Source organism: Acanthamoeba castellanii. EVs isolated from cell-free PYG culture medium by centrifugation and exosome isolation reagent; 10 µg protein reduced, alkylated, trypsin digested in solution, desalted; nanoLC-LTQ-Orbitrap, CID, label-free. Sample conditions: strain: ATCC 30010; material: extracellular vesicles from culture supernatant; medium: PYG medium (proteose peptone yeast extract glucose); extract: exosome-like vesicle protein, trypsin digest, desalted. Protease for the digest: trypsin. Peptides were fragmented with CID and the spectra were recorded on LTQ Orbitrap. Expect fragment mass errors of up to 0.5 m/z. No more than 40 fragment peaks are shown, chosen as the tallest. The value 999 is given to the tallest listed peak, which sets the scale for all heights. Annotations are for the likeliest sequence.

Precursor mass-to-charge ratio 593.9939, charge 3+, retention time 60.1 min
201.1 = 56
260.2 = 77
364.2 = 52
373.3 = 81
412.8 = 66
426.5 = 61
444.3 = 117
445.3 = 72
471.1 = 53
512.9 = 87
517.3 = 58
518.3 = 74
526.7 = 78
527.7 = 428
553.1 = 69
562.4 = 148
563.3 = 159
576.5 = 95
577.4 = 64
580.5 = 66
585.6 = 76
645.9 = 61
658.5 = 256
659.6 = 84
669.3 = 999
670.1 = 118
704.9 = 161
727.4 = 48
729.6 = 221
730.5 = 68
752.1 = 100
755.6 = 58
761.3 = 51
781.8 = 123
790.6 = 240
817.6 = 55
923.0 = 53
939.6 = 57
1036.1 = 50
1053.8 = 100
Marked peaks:
m/z 201.1: b2
m/z 260.2: y2
m/z 364.2: b8^2+
m/z 373.3: y3 or b4
m/z 412.8: b9^2+
m/z 444.3: b5
m/z 517.3: b11-H2O^2+
m/z 527.7: y9^2+
m/z 563.3: y10^2+
m/z 645.9: b13-H2O^2+
m/z 658.5: y5
m/z 659.6: y5 isotope
m/z 669.3: y12^2+
m/z 727.4: b8
m/z 729.6: y6
m/z 730.5: y6 isotope
m/z 752.1: b15-H2O^2+
m/z 790.6: y15^2+
m/z 817.6: b16^2+
m/z 1053.8: y9
Interpretation: AEATAPDAPNIAWVLLK
Estimated probability: 99%
Other candidates: none in contention
Calculated monoisotopic mass: 1778.9567 Da
Share of listed intensity explained: 67%
Bonds covered: 9 of 16
Source protein: Exported protein, putative (ACA1_207480, L8H0M4)
Position in protein: 115-131
Measured neutral mass: 1778.960 Da
Order taken from the database: A1-E2, A3-A5, P6-D7, N10-I11, W13-L15